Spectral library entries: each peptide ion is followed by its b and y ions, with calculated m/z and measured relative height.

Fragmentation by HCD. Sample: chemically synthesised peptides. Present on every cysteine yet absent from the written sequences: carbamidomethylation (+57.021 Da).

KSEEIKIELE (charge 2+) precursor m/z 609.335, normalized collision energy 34
* 1089.567:18 <y9>
* 1002.535:9 <y8>
* 957.525:14 <b8>
* 873.493:5 <y7>
* 828.483:16 <b7>
* 744.450:7 <y6>
* 715.398:14 <b6>
* 631.366:16 <y5>
* 587.304:33 <b5>
* 535.808:14 <b9 2+>
* 503.271:2 <y4>
* 479.266:16 <b8 2+>
* 474.219:11 <b4>
* 414.745:9 <b7 2+>
* 390.187:5 <y3>
* 345.177:5 <b3>
* 261.145:46 <y2>
* 216.134:16 <b2>
* 148.060:100 <y1>

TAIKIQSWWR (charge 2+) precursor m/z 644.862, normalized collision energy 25
* 1116.631:10 <y8>
* 1114.604:6 <b9>
* 1003.547:43 <y7>
* 928.525:6 <b8>
* 875.452:100 <y6>
* 762.368:66 <y5>
* 742.446:6 <b7>
* 655.414:13 <b6>
* 634.310:28 <y4>
* 594.338:14 <y9 2+>
* 558.819:82 <y8 2+>
* 557.806:2 <b9 2+>
* 547.278:11 <y3>
* 527.355:31 <b5>
* 502.277:64 <y7 2+>
* 414.271:15 <b4>
* 361.198:9 <y2>
* 286.176:22 <b3>
* 175.119:11 <y1>
* 173.092:28 <b2>

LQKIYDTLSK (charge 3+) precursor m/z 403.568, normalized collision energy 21
* 862.467:4 <b7>
* 839.451:16 <y7>
* 761.419:2 <b6>
* 726.367:22 <y6>
* 563.304:40 <y5>
* 548.306:80 <y9 2+>
* 531.795:4 <b9 2+>
* 488.279:4 <b8 2+>
* 484.277:100 <y8 2+>
* 483.329:11 <b4>
* 448.277:40 <y4>
* 431.737:7 <b7 2+>
* 420.229:2 <y7 2+>
* 381.213:22 <b6 2+>
* 370.245:9 <b3>
* 363.687:11 <y6 2+>
* 347.229:20 <y3>
* 323.700:7 <b5 2+>
* 282.155:2 <y5 2+>
* 242.150:24 <b2>
* 234.145:27 <y2>
* 224.642:7 <y4 2+>
* 147.113:13 <y1>

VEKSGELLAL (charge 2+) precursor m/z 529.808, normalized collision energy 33
* 959.541:6 <y9>
* 927.515:16 <b9>
* 856.477:41 <b8>
* 830.498:18 <y8>
* 743.393:100 <b7>
* 630.309:25 <b6>
* 501.267:4 <b5>
* 464.261:1 <b9 2+>
* 444.245:3 <b4>
* 428.742:5 <b8 2+>
* 372.200:12 <b7 2+>
* 357.213:4 <b3>
* 316.223:3 <y3>
* 229.118:14 <b2>
* 203.139:96 <y2>
* 132.102:73 <y1>

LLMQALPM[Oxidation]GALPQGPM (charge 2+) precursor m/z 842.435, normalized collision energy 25
* 1437.759:4 <b14>
* 1380.738:5 <b13>
* 1155.626:27 <b11>
* 1127.559:5 <y11>
* 1042.542:16 <b10>
* 1014.475:50 <y10>
* 770.387:4 <y8>
* 767.448:3 <b7>
* 670.396:21 <b6>
* 642.328:11 <y6>
* 557.312:16 <b5>
* 529.244:100 <y5>
* 304.133:26 <y3>
* 247.111:32 <y2>
* 227.175:4 <b2>

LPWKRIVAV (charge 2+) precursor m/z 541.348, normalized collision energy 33
* 968.604:18 <y8>
* 964.609:1 <b8>
* 893.572:4 <b7>
* 871.551:47 <y7>
* 794.504:2 <b6>
* 685.472:22 <y6>
* 681.419:3 <b5>
* 557.377:9 <y5>
* 484.806:100 <y8 2+>
* 482.808:6 <b8 2+>
* 447.290:5 <b7 2+>
* 436.279:8 <y7 2+>
* 397.755:1 <b6 2+>
* 397.223:1 <b3>
* 341.213:2 <b5 2+>
* 211.144:8 <b2>
* 189.123:6 <y2>
* 118.086:4 <y1>

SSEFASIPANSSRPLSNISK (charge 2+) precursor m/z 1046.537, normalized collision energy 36
* 1641.892:3 <y16>
* 1570.855:8 <y15>
* 1483.823:7 <y14>
* 1370.739:100 <y13>
* 1273.686:4 <y12>
* 1202.649:5 <y11>
* 1088.606:4 <y10>
* 1001.574:3 <y9>
* 914.542:2 <y8>
* 758.441:8 <y7>
* 742.415:3 <y14 2+>
* 685.873:11 <y13 2+>
* 609.251:2 <b6>
* 548.304:3 <y5>
* 522.219:6 <b5>
* 451.182:12 <b4>
* 304.114:18 <b3>
* 234.145:9 <y2>
* 175.071:7 <b2>
* 147.113:3 <y1>